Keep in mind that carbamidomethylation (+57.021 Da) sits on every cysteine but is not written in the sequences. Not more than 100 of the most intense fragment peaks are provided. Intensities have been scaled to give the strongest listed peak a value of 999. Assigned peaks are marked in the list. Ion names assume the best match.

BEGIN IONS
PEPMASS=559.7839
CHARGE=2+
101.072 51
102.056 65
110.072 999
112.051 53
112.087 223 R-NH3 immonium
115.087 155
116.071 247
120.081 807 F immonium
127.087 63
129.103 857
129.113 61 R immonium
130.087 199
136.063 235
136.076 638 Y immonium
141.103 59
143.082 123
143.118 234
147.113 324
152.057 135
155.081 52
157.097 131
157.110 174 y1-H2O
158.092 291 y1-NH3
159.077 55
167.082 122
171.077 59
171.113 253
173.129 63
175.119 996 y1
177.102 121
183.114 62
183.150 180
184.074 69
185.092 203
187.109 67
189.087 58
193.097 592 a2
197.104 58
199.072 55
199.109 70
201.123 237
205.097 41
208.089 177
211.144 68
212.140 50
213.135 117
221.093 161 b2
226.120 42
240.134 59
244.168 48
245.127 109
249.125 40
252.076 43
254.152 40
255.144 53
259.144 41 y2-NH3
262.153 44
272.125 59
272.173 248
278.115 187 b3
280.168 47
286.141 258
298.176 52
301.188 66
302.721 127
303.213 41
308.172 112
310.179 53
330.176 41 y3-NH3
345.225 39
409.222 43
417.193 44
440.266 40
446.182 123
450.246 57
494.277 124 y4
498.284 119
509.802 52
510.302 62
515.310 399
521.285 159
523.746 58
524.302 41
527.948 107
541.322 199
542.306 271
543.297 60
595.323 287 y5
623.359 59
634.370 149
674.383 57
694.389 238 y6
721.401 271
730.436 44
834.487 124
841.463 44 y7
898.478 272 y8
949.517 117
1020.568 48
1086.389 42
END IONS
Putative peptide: GYGFVTFATR - firm
Elemental formula: C53H75N13O14
Precursor mass error: -2.1 ppm
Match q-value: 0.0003
Source protein: Nucleic acid-binding protein (NCU16466, V5IRR9)
Location: 129-138

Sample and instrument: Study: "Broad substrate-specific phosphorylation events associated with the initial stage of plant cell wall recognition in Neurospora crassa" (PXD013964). Organism of origin: Neurospora crassa. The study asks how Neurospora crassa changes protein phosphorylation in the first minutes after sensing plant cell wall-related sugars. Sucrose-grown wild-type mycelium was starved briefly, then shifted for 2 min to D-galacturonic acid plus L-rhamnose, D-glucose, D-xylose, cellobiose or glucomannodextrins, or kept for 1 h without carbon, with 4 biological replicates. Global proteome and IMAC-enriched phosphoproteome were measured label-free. Recorded for this sample: strain: FGSC 2489; genotype: wild type; medium: Vogel's salts, pre-grown on 2% sucrose; treatment: D-xylose; dose: 2 mM; time: 2 minute; extract: IMAC phosphopeptide enrichment. The protein sample was treated with trypsin for digestion. Instrument used: Q Exactive.